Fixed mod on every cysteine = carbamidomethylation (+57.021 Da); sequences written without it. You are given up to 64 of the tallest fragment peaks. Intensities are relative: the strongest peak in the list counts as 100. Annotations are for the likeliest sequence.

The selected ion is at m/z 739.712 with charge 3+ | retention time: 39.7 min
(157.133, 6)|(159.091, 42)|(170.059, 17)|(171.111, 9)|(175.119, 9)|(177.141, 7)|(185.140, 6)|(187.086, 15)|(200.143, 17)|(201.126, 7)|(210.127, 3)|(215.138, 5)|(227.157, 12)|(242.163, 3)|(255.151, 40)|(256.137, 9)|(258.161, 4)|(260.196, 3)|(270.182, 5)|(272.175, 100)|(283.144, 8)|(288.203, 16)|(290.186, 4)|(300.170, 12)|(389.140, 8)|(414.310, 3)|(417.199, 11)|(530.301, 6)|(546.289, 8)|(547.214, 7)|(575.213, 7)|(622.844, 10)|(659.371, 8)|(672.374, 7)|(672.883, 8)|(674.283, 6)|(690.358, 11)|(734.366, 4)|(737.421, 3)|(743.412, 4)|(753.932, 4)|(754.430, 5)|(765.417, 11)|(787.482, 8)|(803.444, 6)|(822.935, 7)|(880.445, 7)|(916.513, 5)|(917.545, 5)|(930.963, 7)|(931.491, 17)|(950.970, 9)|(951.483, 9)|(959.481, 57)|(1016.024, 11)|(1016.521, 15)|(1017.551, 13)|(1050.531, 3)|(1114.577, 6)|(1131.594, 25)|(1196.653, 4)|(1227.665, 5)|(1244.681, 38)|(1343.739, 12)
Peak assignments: y1 +R (175.119), y2 +L (288.203), y4 +EE (546.289), y5 +L (659.371), y7 +EK (916.513), y8 +T (1017.551), y9 +N (1131.594), y10 +L (1244.681), y10 2+ (622.844), y11 +V (1343.739), y11 2+ (672.374), y12 2+ +W (765.417), y13 2+ +D (822.935), y14 2+ +D (880.445), y15 2+ +T (930.963), y16 2+ +G (959.481), y17 2+ +I (1016.024), b2 +WI (300.170), y9-NH3 (1114.577), y10-NH3 (1227.665), y16-NH3 2+ (950.970), a2 (272.175), int(IG) (171.111), imm(W) (159.091), y17 2+ iso1 (1016.521)
Peptide call: WIGTDDWVLNTEKLEELR 99%
Bonds covered: 15 of 17 | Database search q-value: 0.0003 | Residues whose order the peaks leave open: E12-K13

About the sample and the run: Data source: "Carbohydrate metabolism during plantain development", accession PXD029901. Biological source: Musa AAB Group. Sample conditions: material: fruit pulp; extract: phenol extraction, ammonium acetate precipitation, tryptic digest. The enzyme used for digestion was trypsin. Mass spectrometer: Q Exactive.